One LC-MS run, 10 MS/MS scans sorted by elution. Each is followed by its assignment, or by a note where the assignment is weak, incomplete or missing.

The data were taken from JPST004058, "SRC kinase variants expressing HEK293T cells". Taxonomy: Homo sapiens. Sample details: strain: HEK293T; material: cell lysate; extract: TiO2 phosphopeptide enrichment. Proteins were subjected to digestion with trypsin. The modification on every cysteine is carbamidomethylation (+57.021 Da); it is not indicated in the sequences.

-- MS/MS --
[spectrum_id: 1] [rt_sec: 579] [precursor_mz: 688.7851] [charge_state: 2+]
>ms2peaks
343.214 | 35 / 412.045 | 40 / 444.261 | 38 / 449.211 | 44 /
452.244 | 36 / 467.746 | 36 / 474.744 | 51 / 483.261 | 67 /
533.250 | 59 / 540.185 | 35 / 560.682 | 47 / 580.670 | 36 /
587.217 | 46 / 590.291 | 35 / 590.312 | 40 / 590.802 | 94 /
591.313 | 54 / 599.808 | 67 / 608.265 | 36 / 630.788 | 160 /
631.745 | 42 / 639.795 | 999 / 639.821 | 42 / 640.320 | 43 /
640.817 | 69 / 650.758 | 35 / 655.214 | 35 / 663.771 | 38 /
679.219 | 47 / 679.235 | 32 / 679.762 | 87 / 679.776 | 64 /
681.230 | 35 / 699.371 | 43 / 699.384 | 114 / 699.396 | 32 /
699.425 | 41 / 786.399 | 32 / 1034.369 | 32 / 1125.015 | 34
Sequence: S[Phospho]QSKS[Phospho]PTGTPAR
Confidence: tentative, 60%
Other contenders: SQS[Phospho]KS[Phospho]PTGTPAR (doubtful, 20%); S[Phospho]QS[Phospho]KSPTGTPAR (doubtful, 5%)
Peak annotations (best match): 639.795: precursor-H3PO4++, 699.384: y7, 483.261: y5-H2O, 679.776: precursor-H2O++, 444.261: y4, 343.214: y3, 1034.369: b9

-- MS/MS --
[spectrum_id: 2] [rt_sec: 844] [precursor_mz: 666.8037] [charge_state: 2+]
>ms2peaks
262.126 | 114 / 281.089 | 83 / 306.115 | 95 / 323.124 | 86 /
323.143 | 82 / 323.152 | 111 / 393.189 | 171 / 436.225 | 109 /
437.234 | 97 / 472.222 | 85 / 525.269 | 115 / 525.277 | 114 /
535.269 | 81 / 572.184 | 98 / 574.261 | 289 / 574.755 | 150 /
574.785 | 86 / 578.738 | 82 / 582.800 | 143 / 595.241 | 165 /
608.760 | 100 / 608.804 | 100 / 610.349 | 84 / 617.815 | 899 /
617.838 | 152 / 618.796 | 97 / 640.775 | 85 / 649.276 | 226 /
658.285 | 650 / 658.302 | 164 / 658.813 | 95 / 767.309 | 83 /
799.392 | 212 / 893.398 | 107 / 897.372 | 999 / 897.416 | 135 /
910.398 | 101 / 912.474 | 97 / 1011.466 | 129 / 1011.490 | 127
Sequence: ANHLGDSGGT[Phospho]PVK
Confidence: tentative, 50%
Other contenders: ANHLGDS[Phospho]GGTPVK (tentative, 40%)
Peak annotations (best match): 897.372: y9, 617.815: precursor-H3PO4++, 658.285: precursor-NH3++, 574.261: y11++, 799.392: y9-H3PO4, 525.269: y11-H3PO4++, 436.225: b4, 912.474: y10-H3PO4, 306.115: b3-NH3, 323.143: b3

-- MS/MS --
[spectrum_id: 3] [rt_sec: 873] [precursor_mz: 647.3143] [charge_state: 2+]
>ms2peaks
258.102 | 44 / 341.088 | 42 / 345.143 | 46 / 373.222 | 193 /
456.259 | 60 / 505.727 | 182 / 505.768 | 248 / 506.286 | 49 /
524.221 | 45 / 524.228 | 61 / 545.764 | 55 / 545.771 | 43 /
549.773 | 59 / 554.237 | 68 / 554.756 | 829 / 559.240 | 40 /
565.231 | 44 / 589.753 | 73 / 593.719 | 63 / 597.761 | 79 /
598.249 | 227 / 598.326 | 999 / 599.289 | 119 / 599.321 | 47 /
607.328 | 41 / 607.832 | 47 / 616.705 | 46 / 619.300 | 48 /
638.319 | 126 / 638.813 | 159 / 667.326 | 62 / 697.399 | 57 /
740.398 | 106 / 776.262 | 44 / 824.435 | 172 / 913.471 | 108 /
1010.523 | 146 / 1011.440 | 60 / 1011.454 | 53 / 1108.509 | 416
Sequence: GKPSEQLT[Phospho]PTR
Confidence: confident, 98%
Monoisotopic mass: 1292.6126 Da
Peak annotations: 598.326: precursor-H3PO4++, 554.756: y9++, 1108.509: y9, 505.768: y9-H3PO4++, 373.222: y3, 638.813: precursor-NH3++, 1010.523: y9-H3PO4, 638.319: precursor-H2O++, 913.471: y8-H3PO4, 740.398: b7, 554.237: y4, 667.326: y5, 456.259: y4-H3PO4, 697.399: y6-H3PO4, 1011.454: y8, 345.143: internal SEQ

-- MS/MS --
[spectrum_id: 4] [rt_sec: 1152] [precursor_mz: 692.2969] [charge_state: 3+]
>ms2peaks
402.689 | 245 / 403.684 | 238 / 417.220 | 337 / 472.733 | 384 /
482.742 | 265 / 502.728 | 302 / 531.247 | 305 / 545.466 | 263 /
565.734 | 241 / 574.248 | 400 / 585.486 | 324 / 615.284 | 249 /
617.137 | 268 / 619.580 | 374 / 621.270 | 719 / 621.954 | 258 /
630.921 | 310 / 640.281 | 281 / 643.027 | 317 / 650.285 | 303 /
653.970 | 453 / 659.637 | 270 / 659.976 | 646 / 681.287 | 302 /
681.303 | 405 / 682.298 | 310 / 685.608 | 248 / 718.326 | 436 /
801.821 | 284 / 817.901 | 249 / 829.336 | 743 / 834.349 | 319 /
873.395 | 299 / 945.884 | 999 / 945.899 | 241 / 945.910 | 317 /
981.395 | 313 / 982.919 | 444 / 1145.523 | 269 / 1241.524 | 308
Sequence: IACKS[Phospho]PPPESVDT[Phospho]PTSTK
Confidence: tentative, 60%
Other contenders: IACKS[Phospho]PPPESVDTPT[Phospho]STK (doubtful, 15%); IACKS[Phospho]PPPESVDTPTS[Phospho]TK (doubtful, 15%); IACKS[Phospho]PPPESVDTPTST[Phospho]K (doubtful, 5%)
Peak annotations (best match): 945.884: y16++, 829.336: y7, 621.270: y11++, 718.326: y13++, 574.248: b10++, 417.220: b8-H3PO4++, 834.349: b7, 981.395: y17++, 630.921: y16+++, 1241.524: y11, 681.287: b12++, 801.821: y14++, 659.637: precursor-H3PO4+++, 565.734: b10-NH3++

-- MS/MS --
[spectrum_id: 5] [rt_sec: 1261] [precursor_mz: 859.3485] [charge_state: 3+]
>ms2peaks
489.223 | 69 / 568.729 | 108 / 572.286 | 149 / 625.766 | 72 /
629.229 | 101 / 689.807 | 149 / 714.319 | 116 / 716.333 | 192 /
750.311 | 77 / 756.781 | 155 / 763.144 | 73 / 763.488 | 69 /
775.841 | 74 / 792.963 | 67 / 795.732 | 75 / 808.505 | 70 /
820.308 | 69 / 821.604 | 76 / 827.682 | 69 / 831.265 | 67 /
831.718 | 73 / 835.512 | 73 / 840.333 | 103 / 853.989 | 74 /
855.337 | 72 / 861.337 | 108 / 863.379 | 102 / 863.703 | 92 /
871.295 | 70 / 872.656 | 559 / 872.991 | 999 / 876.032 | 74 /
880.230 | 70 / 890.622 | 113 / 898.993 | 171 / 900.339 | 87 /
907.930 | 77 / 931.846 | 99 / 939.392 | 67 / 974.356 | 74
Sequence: QDHPSSM[Oxidation]GVY[Phospho]GQESGGFSGPGENR
Confidence: leaning, 80%
Other contenders: QDHPS[Phospho]SM[Oxidation]GVYGQESGGFSGPGENR (doubtful, 5%)
Peak annotations (best match): 716.333: y7, 756.781: b13++, 689.807: y14++, 572.286: y5, 974.356: b18++, 489.223: y10++

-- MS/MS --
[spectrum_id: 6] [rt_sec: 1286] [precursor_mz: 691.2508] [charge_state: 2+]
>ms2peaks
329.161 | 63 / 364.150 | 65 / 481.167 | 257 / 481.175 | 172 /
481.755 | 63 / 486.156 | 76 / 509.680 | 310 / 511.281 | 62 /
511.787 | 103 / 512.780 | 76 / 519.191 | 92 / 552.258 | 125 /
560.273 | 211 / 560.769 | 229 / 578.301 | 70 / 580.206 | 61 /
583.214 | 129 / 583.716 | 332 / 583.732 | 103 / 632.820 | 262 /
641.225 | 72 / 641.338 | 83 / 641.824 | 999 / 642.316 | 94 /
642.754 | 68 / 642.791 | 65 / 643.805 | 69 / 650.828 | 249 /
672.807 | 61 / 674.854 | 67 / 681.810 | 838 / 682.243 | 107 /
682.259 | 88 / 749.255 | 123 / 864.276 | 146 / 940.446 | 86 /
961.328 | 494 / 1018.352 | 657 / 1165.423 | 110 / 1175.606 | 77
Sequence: TDFGPDDDTY[Phospho]R
Confidence: confident, 99%
Monoisotopic mass: 1380.4871 Da
Peak annotations: 1018.352: y8, 961.328: y7, 509.680: y8++, 481.167: y7++, 864.276: y6, 583.214: y9++, 749.255: y5, 1165.423: y9, 682.243: precursor-H2O++, 519.191: y3, 364.150: b3

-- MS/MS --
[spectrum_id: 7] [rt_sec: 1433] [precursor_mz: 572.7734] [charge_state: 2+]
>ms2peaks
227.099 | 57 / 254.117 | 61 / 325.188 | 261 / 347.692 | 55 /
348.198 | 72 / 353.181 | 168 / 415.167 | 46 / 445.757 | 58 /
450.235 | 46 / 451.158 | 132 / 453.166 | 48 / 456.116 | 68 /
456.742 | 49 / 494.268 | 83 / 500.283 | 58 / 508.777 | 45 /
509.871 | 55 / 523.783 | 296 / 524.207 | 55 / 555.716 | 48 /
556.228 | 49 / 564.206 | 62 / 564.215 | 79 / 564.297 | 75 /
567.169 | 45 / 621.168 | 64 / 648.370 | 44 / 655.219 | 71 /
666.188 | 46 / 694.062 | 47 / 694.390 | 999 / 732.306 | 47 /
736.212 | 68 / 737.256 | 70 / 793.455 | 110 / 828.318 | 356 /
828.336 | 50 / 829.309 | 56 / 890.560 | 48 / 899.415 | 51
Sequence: SS[Phospho]PVPPVPER
Confidence: leaning, 80%
Other contenders: S[Phospho]SPVPPVPER (doubtful, 20%)
Peak annotations (best match): 694.390: y6, 523.783: precursor-H3PO4++, 353.181: b4-H3PO4, 451.158: b4, 793.455: y7, 254.117: b3-H3PO4, 500.283: y4, 445.757: y8++, 347.692: y6++, 450.235: b5-H3PO4

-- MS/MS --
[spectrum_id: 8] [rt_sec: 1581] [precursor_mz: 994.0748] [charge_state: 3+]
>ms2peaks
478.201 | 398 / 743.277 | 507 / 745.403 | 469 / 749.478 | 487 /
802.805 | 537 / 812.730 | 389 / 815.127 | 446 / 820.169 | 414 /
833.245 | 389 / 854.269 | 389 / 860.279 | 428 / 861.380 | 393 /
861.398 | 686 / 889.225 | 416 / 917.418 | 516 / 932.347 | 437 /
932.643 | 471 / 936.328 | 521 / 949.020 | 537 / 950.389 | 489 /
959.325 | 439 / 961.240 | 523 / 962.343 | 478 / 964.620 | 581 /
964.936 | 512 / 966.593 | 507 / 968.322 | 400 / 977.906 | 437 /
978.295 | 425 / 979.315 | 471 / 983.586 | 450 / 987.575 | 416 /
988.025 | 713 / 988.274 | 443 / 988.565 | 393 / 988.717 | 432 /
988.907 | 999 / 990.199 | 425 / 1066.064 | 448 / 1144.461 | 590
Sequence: not identified

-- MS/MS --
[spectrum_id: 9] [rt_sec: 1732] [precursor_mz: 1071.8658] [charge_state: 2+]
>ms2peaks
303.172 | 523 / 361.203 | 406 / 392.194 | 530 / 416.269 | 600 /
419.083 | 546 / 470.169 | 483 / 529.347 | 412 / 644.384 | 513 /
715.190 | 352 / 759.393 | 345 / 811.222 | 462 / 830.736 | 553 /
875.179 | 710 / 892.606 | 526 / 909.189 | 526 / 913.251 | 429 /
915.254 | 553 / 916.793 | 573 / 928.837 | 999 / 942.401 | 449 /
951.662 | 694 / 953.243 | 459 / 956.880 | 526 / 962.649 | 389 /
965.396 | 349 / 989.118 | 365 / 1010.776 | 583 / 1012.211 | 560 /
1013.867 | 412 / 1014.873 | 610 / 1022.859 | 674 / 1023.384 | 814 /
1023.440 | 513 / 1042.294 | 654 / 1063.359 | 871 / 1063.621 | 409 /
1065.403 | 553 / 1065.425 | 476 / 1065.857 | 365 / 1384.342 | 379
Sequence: TSS[Phospho]DDES[Phospho]EEDEDDLLQR
Confidence: tentative, 45%
Other contenders: T[Phospho]SSDDES[Phospho]EEDEDDLLQR (doubtful, 25%); TS[Phospho]SDDES[Phospho]EEDEDDLLQR (doubtful, 20%)
Peak annotations (best match): 928.837: y15-H3PO4++, 1063.359: precursor-NH3++, 1022.859: precursor-H3PO4++, 1042.294: b9-H3PO4, 416.269: y3, 303.172: y2, 644.384: y5, 913.251: b8-H3PO4, 529.347: y4, 1384.342: b11, 715.190: b6, 759.393: y6

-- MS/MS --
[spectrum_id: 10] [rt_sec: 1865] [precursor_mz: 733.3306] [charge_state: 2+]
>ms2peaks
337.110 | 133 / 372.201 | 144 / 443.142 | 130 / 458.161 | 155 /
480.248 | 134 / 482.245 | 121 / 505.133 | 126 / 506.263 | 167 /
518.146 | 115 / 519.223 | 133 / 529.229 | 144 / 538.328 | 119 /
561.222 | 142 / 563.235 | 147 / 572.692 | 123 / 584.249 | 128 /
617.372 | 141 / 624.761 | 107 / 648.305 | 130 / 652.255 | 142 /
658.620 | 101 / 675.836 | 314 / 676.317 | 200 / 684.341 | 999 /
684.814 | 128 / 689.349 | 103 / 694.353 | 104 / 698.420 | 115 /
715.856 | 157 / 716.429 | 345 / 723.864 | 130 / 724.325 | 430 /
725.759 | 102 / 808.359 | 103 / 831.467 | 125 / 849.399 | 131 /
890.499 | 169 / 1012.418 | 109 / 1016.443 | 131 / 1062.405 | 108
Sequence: HS[Phospho]SWGDVGVGGSLK
Confidence: tentative, 50%
Other contenders: HSS[Phospho]WGDVGVGGSLK (tentative, 40%)
Peak annotations (best match): 684.341: precursor-H3PO4++, 724.325: precursor-H2O++, 716.429: y8, 652.255: b6-H3PO4, 617.372: y7, 831.467: y9, 698.420: y8-H2O, 1062.405: b10